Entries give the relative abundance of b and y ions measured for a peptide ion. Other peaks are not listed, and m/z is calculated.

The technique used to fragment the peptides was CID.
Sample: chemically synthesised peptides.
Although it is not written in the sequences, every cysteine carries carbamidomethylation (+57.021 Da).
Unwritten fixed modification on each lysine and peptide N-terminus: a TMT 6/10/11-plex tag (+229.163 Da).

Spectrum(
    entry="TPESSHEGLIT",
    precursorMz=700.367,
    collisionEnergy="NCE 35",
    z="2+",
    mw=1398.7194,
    x=[331.218,422.214,434.722,499.243,527.754,532.298,535.262,557.313,584.296,640.838,644.345,669.357,731.377,868.436,972.463,997.479,1054.500,1069.516],
    I=[2,1,2,13,25,1,1,3,100,75,2,28,2,7,2,2,1,4],
    label=["b1","y8^2","b6^2","b7^2","b8^2","y5","y10^2","b3","b9^2","b10^2","b4","y6","b5","b6","y9","b7","b8","y10"]
)

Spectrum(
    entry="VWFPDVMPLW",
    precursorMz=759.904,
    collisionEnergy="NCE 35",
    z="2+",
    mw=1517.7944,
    x=[318.181,329.239,415.234,515.318,546.274,645.343,662.386,857.423,874.466,973.534,1004.491,1104.575,1190.570,1314.712],
    I=[2,1,60,5,19,3,7,6,2,24,2,100,2,5],
    label=["y2","b1","y3","b2","y4","y5","b3","y7","b5","b6","y8","b7","y9","b9"]
)

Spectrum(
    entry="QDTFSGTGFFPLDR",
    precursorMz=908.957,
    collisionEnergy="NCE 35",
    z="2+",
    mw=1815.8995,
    x=[290.146,358.229,403.230,473.256,500.283,505.259,574.303,647.351,721.372,794.420,808.404,851.441,865.425,952.489,966.473,1009.510,1023.494,1096.542,1170.563,1243.611,1317.631,1344.658,1414.684,1459.685,1527.768,1642.795],
    I=[1,19,1,93,33,2,19,16,22,5,19,19,15,9,14,23,16,32,40,23,68,100,1,30,4,83],
    label=["y2","b1","y3","b2","y4","y9^2","b3","y5","b4","y6","b5","y7","b6","y8","b7","y9","b8","y10","b9","y11","b10","y12","b11","y13","b12","b13"]
)

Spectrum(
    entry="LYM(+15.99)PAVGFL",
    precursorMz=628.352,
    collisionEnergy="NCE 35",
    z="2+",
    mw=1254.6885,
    x=[279.170,336.192,343.254,435.260,506.318,603.350,653.353,750.406,821.443,913.449,920.511,977.533,1124.601],
    I=[10,32,12,15,41,20,17,10,22,24,100,34,2],
    label=["y2","y3","b1","y4","b2","y6","b3","b4","b5","y8","b6","b7","b8"]
)

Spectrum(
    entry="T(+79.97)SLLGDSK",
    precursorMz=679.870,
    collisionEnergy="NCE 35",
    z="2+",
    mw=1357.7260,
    x=[376.276,411.184,463.308,474.782,498.216,578.335,611.300,635.356,724.384,748.440,781.406,861.524,896.433,948.556,983.465],
    I=[11,20,100,4,2,7,14,38,19,23,5,10,63,52,4],
    label=["y1","b1","y2","y7^2","b2","y3","b3","y4","b4","y5","b5","y6","b6","y7","b7"]
)